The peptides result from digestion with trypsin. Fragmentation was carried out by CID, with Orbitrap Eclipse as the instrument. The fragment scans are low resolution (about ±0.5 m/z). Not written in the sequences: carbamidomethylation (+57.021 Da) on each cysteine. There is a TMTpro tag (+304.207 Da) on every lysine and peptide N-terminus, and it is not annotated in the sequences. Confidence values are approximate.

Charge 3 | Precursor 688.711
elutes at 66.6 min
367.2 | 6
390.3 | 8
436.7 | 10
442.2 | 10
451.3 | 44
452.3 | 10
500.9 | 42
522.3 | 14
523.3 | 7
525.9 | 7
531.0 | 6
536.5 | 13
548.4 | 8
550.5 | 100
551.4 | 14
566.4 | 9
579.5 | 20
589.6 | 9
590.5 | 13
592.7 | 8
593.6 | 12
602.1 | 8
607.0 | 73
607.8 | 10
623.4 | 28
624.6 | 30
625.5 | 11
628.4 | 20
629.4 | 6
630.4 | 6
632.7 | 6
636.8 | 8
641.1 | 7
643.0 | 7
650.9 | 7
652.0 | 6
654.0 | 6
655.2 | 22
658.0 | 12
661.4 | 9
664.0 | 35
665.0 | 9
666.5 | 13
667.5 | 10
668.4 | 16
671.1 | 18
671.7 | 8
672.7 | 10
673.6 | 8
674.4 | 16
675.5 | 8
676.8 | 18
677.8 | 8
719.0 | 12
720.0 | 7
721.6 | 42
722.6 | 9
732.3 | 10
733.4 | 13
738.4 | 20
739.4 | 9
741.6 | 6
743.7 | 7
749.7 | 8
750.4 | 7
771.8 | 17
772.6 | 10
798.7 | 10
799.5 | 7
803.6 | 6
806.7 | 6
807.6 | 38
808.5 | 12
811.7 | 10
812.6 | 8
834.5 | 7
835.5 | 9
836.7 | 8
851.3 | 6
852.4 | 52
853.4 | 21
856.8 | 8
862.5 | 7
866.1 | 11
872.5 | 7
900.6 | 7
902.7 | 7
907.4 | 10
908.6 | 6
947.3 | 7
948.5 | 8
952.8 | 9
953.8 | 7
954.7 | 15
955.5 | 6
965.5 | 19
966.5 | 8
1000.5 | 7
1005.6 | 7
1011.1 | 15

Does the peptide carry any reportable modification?
Modifications to report: none.

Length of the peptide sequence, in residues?
A total of 12 residues.

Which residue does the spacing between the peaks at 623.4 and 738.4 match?
That is a gap of 115.0, so it matches aspartate (D) (residue mass 115.0).

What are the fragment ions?
b4++ (436.7), b1 (442.2), y1 (451.3), y1 13C (452.3), b5++ (500.9), y2-H2O (548.4), b6++ (550.5), y2 (566.4), b7++ (607.0), y3 (623.4), b2 (628.4), b2 13C (629.4), b8++ (664.0), y10++ (719.0), b9++ (721.6), y4 (738.4), y4 13C (739.4), b11++ (807.6), y5-NH3 (835.5), y5 (852.4), y5 13C (853.4), b4 (872.5), y6 (965.5), y6 13C (966.5), b5 (1000.5)

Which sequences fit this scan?
1) HWPFQVINDGDK, 0.99